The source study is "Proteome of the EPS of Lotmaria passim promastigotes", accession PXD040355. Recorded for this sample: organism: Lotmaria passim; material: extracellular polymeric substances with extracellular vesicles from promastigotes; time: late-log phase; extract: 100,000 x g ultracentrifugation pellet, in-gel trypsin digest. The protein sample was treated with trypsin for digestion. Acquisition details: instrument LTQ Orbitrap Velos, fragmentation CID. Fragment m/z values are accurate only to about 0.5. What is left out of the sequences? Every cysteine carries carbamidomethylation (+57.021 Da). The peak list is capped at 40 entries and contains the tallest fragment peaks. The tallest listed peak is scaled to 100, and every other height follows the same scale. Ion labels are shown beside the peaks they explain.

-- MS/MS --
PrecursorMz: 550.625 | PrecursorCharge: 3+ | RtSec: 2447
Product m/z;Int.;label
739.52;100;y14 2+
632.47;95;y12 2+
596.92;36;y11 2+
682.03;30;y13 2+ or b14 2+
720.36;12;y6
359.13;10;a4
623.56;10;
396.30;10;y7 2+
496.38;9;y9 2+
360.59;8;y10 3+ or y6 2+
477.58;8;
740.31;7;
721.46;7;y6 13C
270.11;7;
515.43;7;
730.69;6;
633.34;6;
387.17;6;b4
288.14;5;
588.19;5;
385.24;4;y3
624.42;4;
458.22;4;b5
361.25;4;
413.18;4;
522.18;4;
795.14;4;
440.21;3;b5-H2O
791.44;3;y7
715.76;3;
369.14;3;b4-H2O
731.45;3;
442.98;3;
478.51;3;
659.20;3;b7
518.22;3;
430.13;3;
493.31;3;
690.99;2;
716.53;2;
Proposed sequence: ATDVANSSLAPTHPIR [almost certain, 99%]
Modified residues: none
Molecular formula: C70H116N22O24
Intensity explained: 77%
Bonds covered: 7 of 15
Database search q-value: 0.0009
Observed mass: 1648.853 Da